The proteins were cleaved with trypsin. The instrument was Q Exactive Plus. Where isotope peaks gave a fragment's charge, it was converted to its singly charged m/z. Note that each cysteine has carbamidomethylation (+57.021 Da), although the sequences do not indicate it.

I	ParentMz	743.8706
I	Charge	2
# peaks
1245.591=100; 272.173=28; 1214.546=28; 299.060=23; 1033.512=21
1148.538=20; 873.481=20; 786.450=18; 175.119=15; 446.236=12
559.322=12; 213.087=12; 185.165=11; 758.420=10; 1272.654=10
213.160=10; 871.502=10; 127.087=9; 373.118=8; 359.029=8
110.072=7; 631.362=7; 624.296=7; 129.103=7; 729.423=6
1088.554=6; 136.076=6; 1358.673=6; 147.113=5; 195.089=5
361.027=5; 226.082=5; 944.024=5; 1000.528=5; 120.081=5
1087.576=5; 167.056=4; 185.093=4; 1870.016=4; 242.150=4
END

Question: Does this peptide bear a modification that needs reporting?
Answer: Modifications to report: none.

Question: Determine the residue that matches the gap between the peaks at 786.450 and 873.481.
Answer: The step is 87.031; serine (S) has residue mass 87.032 and matches it.

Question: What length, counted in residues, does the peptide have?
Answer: Residues: 15.

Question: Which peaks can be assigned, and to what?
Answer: 175.12 y1, 446.24 y4, 559.32 y5, 729.42 y7, 786.45 y8, 873.48 y9, 1033.51 y10, 1148.54 y11, 1245.59 y12, 1358.67 y13, 242.15 b3, 185.09 int PD-CO, 213.09 int PD, 373.12 int PDC

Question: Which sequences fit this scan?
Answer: AGLPDCSGVALGVDR
Estimated confidence: confident

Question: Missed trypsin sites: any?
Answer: Zero missed sites.

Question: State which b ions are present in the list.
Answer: b3.